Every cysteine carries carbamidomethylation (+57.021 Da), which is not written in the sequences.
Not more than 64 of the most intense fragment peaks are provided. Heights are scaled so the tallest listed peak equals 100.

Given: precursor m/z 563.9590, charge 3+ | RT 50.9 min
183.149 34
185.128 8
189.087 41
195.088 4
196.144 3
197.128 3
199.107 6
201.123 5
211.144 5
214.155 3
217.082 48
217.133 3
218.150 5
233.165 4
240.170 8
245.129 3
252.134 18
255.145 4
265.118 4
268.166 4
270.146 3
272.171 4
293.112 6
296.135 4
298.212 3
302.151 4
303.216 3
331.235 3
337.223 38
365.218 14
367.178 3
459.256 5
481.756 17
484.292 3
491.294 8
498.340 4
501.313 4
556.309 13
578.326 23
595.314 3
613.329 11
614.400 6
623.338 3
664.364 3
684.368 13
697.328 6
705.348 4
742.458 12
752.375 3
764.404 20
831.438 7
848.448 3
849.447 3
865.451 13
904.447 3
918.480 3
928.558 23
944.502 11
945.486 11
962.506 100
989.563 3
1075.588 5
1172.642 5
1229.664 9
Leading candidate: SEFPGPIPTWSSTKR (prob. 0.99)
Monoisotopic mass: 1688.8522 Da
Mass error: +1.7 ppm
Matched intensity: 62%
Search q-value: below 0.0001
Source protein: Uncharacterized protein (LMXM_24_0160, E9AWK5)
Position in protein: 243-257
Precursor neutral mass: 1688.855 Da
Peak identities:
  183.149 PI-CO internal
  189.087 a2
  199.107 PT internal
  211.144 PI internal
  217.082 b2
  217.133 FP-CO internal
  245.129 FP internal
  252.134 PGP internal
  268.166 GPI internal
  302.151 FPG internal
  303.216 y2
  365.218 PGPI internal
  481.756 y8++
  491.294 y4
  578.326 y5
  764.404 y6
  865.451 y7
  944.502 y8-H2O
  945.486 y8-NH3
  962.506 y8
  1075.588 y9
  1172.642 y10
  1229.664 y11

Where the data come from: The sample is from Leishmania mexicana MHOM/GT/2001/U1103. The peptides come from proteins digested with trypsin. These are HCD spectra acquired on Q Exactive.